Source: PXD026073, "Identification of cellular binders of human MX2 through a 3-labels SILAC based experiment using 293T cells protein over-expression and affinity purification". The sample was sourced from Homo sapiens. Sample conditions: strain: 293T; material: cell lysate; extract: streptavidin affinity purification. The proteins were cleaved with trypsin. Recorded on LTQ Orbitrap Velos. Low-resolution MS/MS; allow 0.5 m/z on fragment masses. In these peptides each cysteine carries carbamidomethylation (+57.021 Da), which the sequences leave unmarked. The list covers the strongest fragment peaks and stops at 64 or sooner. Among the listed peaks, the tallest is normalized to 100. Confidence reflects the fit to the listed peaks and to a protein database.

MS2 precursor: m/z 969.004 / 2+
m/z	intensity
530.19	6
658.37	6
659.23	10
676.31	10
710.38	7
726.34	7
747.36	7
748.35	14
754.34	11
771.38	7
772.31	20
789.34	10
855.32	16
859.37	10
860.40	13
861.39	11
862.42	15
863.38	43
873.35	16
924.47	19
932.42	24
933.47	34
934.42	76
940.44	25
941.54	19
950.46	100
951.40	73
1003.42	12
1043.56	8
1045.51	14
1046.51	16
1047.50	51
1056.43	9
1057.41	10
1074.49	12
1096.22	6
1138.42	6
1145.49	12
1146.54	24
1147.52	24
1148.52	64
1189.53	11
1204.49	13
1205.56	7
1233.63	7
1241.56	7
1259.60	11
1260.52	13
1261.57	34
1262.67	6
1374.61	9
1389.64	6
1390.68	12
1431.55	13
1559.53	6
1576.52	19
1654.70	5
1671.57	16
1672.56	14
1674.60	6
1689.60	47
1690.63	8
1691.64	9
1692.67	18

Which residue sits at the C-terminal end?
Lysine (K)

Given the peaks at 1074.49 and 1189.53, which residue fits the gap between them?
It works out to 115.04, which fits aspartate (D) (residue mass 115.03).

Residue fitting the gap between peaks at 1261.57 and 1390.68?
Spacing 129.11 -> glutamate (E), residue mass 129.04.

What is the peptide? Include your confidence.
FLDGNELTLADCNLLPK(+4) - 0.99

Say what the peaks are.
y6+ at 748.35, y7+ at 863.38, y8+ at 934.42, y9+ at 1047.50, y10+ at 1148.52, y11+ at 1261.57, y12+ at 1390.68, b6+ at 676.31, b7+ at 789.34, b9+ at 1003.42, b10+ at 1074.49, b11+ at 1189.53, b14+ at 1576.52, b15+ at 1689.60, b5-NH3+ at 530.19, b6-H2O+ at 658.37, b6-NH3+ at 659.23, b7-H2O+ at 771.38, b7-NH3+ at 772.31, b8-NH3+ at 873.35, b10-H2O+ at 1056.43, b10-NH3+ at 1057.41, b14-NH3+ at 1559.53, a10+ at 1046.51, y11+ iso1 at 1262.67, b15+ iso1 at 1690.63

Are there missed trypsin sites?
No, none.